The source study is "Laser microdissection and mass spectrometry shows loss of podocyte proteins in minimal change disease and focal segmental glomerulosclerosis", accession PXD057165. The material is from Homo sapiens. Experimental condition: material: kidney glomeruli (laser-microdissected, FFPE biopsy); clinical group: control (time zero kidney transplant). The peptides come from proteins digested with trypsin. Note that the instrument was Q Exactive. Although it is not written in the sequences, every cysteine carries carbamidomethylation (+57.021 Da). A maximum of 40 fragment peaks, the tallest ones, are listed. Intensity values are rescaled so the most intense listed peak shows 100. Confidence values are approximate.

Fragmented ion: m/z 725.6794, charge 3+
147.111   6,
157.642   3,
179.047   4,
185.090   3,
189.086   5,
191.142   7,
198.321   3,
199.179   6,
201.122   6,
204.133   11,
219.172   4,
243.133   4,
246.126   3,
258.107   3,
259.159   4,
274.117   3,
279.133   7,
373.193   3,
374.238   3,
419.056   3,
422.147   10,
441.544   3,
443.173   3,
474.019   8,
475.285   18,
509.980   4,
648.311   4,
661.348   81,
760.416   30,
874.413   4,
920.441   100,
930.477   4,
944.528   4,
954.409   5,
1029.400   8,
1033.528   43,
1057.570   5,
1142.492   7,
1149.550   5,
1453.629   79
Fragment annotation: 147.111 y1 | 204.133 y2 | 374.238 y4 | 475.285 y5 | 661.348 y7 | 760.416 y8 | 920.441 y9 | 1033.528 y10 | 189.086 b2 | 1029.400 b9 | 1142.492 b10 | 258.107 b3-H2O | 422.147 internal CFN
Candidate peptides: {"STSQGFCFNILCVGETGIGK": 0.99}
Molecular formula: C93H147N25O31S2
Precursor error: +1.3 ppm
Share of listed intensity explained: 63%
Backbone bonds with an ion: 10 of 19
From protein: Septin-11 (SEPTIN11, Q9NVA2)
Residues: 35-54
Measured neutral mass: 2174.016 Da
Order taken from the database: S1-T2, S3-N9, G14-E15, G17-I18